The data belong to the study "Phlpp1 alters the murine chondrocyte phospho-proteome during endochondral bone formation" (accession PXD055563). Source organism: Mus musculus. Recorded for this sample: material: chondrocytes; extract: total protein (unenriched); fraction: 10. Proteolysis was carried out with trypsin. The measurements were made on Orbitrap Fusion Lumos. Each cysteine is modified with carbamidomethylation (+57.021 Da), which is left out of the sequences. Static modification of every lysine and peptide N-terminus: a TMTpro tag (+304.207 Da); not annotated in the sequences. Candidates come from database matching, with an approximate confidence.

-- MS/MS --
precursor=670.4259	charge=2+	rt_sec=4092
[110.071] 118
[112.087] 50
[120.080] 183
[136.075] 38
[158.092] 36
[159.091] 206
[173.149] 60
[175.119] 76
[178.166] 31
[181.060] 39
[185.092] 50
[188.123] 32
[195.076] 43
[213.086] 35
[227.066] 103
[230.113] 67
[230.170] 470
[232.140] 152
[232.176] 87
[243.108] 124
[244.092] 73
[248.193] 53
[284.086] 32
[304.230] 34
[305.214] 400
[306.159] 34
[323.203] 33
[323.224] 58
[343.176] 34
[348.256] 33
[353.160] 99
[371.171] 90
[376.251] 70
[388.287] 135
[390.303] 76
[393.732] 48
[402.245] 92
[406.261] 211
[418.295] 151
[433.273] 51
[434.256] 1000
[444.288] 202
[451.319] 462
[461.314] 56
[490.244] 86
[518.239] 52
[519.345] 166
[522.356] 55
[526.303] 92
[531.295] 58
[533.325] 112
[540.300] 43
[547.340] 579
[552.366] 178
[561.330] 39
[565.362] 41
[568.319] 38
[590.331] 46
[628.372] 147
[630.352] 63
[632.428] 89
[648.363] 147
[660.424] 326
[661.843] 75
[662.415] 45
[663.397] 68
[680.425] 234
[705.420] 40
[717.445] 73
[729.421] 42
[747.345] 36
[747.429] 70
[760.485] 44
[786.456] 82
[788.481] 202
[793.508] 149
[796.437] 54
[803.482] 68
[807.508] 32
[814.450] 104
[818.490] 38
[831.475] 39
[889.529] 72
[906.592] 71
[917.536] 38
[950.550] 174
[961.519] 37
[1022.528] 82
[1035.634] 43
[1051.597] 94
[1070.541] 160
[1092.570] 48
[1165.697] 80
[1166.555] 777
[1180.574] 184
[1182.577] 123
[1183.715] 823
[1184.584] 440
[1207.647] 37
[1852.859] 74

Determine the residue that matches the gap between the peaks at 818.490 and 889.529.
Gap of 71.039 observed, consistent with residue mass 71.037 for alanine (A).

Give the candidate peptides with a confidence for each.
ELLSAAK
P(correct): 0.90

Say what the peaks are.
b1+ at 434.256, b2+ at 547.340, y1+ at 451.319, tag ion at 305.214, b3+ at 660.424, y4+ at 680.425, a1+ at 406.261, a2+ at 519.345, y5+ at 793.508, a3+ at 632.428, b6+ at 889.529, y6+ at 906.592, y4-NH3+ at 663.397, int(SAA) at 230.113, y2+ at 522.356, y4-H2O+ at 662.415, b5+ at 818.490

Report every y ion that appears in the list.
y1, y2, y4, y5 and y6.

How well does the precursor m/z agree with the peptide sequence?
+0.3 ppm, based on a calculated m/z of 670.4257.

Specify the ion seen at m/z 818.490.
The signal at m/z 818.490 corresponds to b5+, namely the first 5 residues (ELLSA), charge 1+.

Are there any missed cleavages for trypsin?
No, none.